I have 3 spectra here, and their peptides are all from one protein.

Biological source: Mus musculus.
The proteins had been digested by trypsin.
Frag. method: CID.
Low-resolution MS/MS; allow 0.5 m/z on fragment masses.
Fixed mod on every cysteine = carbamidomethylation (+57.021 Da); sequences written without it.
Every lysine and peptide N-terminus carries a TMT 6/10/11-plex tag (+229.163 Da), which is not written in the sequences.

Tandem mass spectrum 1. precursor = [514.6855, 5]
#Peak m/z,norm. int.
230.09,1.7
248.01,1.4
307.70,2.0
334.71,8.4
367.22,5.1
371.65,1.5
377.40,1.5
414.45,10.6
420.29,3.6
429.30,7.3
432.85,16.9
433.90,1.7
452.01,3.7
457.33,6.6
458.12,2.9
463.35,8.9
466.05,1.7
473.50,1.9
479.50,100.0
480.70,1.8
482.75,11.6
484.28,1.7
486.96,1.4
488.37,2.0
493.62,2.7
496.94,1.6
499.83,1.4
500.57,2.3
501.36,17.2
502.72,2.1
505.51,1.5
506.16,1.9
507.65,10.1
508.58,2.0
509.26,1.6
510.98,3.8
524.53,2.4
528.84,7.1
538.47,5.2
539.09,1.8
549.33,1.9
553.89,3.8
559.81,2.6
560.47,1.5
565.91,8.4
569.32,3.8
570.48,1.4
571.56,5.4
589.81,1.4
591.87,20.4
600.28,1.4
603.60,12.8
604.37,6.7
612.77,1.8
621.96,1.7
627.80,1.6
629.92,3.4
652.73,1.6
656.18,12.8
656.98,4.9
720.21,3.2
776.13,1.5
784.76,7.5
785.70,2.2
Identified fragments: b3 2+ 307.70 | b5 2+ 429.30 | y3 2+ 432.85 | y7 3+ 463.35 | y4 2+ 501.36 | y5 2+ or y10-H2O 3+ 565.91 | b8 2+ 591.87 | y6 2+ 629.92 | b9 2+ 656.18
Call: IDRNEVPEEQEHMKK (confidence 99%)

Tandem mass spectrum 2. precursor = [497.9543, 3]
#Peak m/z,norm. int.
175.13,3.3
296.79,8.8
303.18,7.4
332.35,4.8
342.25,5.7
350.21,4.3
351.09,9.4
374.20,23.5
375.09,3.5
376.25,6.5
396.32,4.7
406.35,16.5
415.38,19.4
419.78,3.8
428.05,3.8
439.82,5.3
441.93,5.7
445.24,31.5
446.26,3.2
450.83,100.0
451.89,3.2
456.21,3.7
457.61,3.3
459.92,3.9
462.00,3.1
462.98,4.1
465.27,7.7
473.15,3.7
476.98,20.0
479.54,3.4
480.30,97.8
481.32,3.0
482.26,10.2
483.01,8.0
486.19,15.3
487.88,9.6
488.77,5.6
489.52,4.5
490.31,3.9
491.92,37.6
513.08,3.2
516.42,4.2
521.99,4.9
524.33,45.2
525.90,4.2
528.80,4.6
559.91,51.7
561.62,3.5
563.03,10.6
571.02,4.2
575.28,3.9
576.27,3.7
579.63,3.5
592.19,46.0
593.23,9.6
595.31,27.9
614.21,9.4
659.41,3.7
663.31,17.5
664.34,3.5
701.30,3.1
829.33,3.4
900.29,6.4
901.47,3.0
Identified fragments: y1 175.13 | y5 2+ 296.79 | y2 303.18 | y6 2+ 332.35 | y3 374.20 | y3 iso1 375.09 | y7 2+ 396.32 | b6-H2O 2+ 406.35 | b6 2+ 415.38 | y8 2+ 439.82 | y4 445.24 | y4 iso1 446.26 | b7 2+ 450.83 | prec-H2O 3+ 491.92 | b8 2+ 524.33 | b9 2+ 559.91 | y5 592.19 | y5 iso1 593.23 | b10 2+ 595.31 | b11 2+ 659.41 | y6 663.31 | y6 iso1 664.34
Call: LLSASQAFAAQR (confidence 99%)

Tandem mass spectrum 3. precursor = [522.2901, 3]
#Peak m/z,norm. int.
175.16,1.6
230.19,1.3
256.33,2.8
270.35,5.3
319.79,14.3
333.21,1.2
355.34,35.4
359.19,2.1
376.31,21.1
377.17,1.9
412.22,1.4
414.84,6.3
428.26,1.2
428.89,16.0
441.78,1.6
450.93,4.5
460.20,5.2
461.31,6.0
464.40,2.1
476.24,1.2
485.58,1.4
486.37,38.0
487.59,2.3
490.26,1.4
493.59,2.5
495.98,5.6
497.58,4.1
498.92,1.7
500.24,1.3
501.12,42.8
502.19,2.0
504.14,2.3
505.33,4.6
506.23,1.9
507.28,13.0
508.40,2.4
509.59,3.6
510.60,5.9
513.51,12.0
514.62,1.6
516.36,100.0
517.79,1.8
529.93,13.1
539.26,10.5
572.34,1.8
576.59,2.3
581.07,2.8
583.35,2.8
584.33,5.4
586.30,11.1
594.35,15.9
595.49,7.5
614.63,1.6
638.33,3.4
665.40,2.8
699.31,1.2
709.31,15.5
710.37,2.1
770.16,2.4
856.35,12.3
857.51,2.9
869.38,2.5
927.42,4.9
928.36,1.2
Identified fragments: b4 2+ 319.79 | b5 2+ 355.34 | y1-NH3 359.19 | y1 376.31 | y1 iso1 377.17 | y5 2+ or b6 2+ 428.89 | y6 2+ 464.40 | b7 2+ 486.37 | y2 507.28 | y2 iso1 508.40 | y7 2+ 513.51 | prec-H2O 3+ 516.36 | b8 2+ 529.93 | b3 539.26 | b9-H2O 2+ 586.30 | y3 594.35 | b4 638.33 | y4 709.31 | y4 iso1 710.37 | y5 or b6 856.35 | y6 927.42 | y6 iso1 928.36
Call: ATHVAFDSMK (confidence 99%)

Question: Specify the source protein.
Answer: 1-acyl-sn-glycerol-3-phosphate acyltransferase epsilon (Agpat5, Q9D1E8).

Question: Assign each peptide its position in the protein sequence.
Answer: LLSASQAFAAQR (184-195), ATHVAFDSMK (210-219), IDRNEVPEEQEHMKK (266-280).

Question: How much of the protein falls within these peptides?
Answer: Sequence coverage is 10% (37 of 365 residues).